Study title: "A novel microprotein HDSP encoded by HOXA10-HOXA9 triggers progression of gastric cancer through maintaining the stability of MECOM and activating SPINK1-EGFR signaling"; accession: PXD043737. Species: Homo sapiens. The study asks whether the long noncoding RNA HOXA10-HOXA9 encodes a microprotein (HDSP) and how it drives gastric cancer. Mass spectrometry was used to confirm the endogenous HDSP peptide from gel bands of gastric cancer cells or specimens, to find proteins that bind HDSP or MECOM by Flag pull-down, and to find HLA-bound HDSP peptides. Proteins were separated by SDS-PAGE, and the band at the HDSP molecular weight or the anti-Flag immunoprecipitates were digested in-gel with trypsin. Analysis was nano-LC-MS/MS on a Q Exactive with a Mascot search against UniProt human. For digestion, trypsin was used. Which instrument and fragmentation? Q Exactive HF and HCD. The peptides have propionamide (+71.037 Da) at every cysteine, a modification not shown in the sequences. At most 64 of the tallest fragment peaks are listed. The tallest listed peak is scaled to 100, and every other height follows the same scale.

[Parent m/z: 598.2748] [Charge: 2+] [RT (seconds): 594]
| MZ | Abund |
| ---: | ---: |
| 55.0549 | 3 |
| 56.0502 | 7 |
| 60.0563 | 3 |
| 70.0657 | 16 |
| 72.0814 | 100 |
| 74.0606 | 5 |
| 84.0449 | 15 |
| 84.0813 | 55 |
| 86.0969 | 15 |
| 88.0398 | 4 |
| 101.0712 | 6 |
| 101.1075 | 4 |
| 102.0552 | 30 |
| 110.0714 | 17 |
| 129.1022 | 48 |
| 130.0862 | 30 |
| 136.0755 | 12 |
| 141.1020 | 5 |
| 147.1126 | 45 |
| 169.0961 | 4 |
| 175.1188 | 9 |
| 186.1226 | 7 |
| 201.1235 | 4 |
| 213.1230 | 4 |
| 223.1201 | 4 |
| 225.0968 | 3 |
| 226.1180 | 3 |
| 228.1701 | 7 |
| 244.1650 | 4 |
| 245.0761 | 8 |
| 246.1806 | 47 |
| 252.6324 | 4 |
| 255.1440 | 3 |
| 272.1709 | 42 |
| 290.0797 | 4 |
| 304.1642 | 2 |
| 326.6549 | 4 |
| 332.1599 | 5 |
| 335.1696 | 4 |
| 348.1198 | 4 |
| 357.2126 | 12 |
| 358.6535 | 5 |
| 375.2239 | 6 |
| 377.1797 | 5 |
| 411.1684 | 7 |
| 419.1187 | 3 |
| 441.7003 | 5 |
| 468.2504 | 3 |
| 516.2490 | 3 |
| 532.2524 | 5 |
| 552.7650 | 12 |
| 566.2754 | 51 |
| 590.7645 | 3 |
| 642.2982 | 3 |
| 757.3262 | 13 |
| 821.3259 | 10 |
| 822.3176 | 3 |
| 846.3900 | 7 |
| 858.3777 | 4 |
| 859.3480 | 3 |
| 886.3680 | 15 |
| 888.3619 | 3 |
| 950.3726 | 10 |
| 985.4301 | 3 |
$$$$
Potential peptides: {"M[Oxidation]REVCDEVK": "99%"}
Formula: C47H82N14O18S2
Monoisotopic mass: 1194.5373 Da
Mass error: -1.9 ppm
Explained intensity: 66%
Bond coverage: 4 of 8
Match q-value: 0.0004
Taxon: Homo sapiens
Observed mass: 1194.535 Da
Interpreted peaks:
72.0814	imm V
84.0449	imm E-H2O
84.0813	imm K-NH3
88.0398	imm D
101.1075	imm K
102.0552	imm E
129.1022	y1-H2O
130.0862	y1-NH3
147.1126	y1
228.1701	y2-H2O
246.1806	y2
357.2126	y3-H2O
375.2239	y3
411.1684	b6++
516.2490	y8-NH3++
532.2524	b4
566.2754	prec-CH4SO++
642.2982	b5-CH4SO
757.3262	b6-CH4SO
821.3259	b6
886.3680	b7-CH4SO
950.3726	b7